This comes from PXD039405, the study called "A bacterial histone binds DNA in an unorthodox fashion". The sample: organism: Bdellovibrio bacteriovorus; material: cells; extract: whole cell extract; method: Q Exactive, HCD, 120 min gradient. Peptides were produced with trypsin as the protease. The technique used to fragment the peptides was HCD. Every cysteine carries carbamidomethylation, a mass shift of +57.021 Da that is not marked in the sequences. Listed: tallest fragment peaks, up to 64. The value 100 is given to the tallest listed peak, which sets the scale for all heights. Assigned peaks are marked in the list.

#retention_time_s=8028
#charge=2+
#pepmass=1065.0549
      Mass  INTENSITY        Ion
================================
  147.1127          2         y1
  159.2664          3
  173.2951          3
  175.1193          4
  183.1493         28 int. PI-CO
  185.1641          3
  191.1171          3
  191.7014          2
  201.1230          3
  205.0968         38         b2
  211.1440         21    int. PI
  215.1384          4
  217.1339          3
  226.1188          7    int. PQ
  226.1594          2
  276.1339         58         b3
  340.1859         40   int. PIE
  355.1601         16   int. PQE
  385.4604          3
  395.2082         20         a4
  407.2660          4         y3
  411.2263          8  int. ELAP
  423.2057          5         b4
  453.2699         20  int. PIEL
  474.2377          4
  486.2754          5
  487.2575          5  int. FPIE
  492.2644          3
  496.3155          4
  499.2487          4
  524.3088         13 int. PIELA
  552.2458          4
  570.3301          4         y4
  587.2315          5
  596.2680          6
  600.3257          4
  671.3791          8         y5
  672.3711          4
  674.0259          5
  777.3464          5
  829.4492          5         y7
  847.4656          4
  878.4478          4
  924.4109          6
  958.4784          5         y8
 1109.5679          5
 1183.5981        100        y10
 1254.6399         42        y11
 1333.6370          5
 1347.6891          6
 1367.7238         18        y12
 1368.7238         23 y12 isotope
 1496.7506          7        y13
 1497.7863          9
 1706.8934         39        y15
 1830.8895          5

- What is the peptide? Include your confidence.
  FGAFPIELAPQESATYFIK (firm, 99%)

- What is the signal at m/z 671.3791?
  The peak at m/z 671.3791 belongs to y5, i.e. the last 5 residues (TYFIK), charge 1+.

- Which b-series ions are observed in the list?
  b2, b3 and b4.

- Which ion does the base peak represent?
  The ion at m/z 1183.5981 is y10, corresponding to the last 10 residues (PQESATYFIK), charge 1+.

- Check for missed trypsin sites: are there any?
  Zero.